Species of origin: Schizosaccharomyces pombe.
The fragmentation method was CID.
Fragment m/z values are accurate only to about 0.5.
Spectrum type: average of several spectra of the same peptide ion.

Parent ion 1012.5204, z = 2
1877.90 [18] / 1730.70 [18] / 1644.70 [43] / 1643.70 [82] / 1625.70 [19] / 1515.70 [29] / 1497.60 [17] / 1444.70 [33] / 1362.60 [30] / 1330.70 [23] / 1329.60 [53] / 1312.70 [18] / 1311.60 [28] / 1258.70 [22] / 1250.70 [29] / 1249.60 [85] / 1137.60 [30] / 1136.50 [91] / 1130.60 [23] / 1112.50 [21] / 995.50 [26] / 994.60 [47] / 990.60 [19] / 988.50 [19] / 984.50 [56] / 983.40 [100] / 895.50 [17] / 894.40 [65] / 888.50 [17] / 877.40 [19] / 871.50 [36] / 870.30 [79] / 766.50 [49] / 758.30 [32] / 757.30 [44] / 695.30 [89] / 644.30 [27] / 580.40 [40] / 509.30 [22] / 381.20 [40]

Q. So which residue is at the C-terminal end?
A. K, lysine.

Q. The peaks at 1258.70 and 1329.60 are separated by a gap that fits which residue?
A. The gap equals 70.90 and corresponds to alanine (A), which has a residue mass of 71.04.

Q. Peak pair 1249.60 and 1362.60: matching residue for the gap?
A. gap=113.00; residue=leucine or isoleucine (L/I); residue mass=113.08

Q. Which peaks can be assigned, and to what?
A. y3 381.20, y4 509.30, y5 580.40, b6-H2O 644.30, y6 695.30, b7-H2O 757.30, y7 766.50, y8-NH3 877.40, b8 888.50, y8 894.40, y8 isotope 895.50, b10-H2O 1112.50, b10 1130.60, y10 1136.50, y10 isotope 1137.60, y11 1249.60, y11 isotope 1250.70, b11 1258.70, b12-H2O 1311.60, b12-H2O isotope 1312.70, b12 1329.60, b12 isotope 1330.70, y12 1362.60, b13 1444.70, b14-H2O 1497.60, b14 1515.70, b15-H2O 1625.70, b15 1643.70, b15 isotope 1644.70, b16 1730.70, b17 1877.90

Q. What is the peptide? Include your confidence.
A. SIFANEILIEQADAQSFK
Estimated confidence: 0.99

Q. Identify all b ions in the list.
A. b8, b10, b11, b12, b13, b14, b15, b16 and b17.

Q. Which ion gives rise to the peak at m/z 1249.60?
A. The peak at m/z 1249.60 is y11: the last 11 residues (LIEQADAQSFK), charge 1+.

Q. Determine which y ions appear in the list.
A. y3, y4, y5, y6, y7, y8, y10, y11 and y12.